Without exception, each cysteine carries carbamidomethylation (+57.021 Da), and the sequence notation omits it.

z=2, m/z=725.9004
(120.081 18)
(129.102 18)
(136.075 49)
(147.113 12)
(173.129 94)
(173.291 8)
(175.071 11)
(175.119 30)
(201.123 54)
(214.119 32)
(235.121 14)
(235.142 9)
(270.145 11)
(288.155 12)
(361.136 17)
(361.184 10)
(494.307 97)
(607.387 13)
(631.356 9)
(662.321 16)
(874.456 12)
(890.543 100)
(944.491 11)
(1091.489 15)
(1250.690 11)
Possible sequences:
* SLSSADPSVLPHLK, good
Formula: C64H107N17O21; Theoretical neutral mass: 1449.7827 Da; Error: +2.4 ppm; Explained intensity: 69%; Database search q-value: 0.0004; Taxon: Solanum lycopersicum; Observed mass: 1449.786 Da; Residues whose order the peaks leave open: S1-L2, S4-D6, P7-V9, P11-L13
Annotated peaks:
129.102: y1-18
147.113: y1
173.129: a2
175.071: SS internal
201.123: b2
235.121: PH internal
270.145: b3-18
288.155: b3
361.136: SSAD internal
494.307: y4
607.387: y5
631.356: PSVLPH internal
890.543: y8
1250.690: y12

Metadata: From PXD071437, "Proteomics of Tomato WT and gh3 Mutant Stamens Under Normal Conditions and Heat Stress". This one is from Solanum lycopersicum. Recorded for this sample: strain: Micro-Tom; material: stamens from 10 mm floral buds. Enzymatic digestion was performed using trypsin. What were the spectra measured on? Q Exactive.